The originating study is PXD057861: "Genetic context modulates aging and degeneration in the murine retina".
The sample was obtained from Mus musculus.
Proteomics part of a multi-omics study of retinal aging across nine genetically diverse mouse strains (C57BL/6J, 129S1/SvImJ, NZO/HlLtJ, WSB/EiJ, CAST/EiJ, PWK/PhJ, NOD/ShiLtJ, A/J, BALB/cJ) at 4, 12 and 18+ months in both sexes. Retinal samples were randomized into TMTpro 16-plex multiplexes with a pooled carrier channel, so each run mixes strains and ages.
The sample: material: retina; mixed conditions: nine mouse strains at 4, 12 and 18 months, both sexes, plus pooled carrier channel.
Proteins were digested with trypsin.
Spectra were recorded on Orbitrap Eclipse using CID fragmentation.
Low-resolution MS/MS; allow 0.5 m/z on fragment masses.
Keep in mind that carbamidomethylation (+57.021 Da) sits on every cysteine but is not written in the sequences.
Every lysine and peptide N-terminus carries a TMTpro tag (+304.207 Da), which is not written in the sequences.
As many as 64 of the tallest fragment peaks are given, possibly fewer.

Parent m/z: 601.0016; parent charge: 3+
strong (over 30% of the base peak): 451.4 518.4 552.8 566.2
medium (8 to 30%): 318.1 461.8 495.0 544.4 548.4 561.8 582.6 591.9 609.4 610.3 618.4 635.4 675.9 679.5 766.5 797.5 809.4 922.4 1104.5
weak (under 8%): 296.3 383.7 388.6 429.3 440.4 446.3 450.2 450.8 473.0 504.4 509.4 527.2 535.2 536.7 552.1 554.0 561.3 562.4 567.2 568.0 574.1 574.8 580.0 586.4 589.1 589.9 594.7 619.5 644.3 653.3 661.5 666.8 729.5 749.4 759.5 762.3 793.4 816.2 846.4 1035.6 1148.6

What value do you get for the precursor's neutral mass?
It is 1799.983 Da, since (m/z − 1.00728) × 3 gives that value.

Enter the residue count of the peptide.
Residue count: 10.

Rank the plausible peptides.
1. DMEELLSLDK: 0.99

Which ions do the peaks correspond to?
440.4 [y_5^2] | 451.4 [y_1] | 461.8 [b_5^2] | 518.4 [b_6^2] | 548.4 [y_2-H2O] | 561.3 [y_7^2] | 566.2 [y_2] | 567.2 [y_2 M+1] | 609.4 [b_8-H2O^2] | 618.4 [b_8^2] | 661.5 [y_3-H2O] | 675.9 [b_9^2] | 679.5 [y_3] | 749.4 [y_4-NH3] | 766.5 [y_4] | 809.4 [b_4] | 922.4 [b_5] | 1035.6 [b_6]

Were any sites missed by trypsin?
None present.

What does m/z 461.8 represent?
mz=461.8; ion=b_5^2; description=the first 5 residues (DMEEL), charge 2+

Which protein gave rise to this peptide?
1,5-anhydro-D-fructose reductase (Akr1e2, Q9DCT1), residues 270 to 279; the same sequence is also encoded elsewhere (other genes: 1).

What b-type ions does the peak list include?
b4, b5, b6, b8 and b9.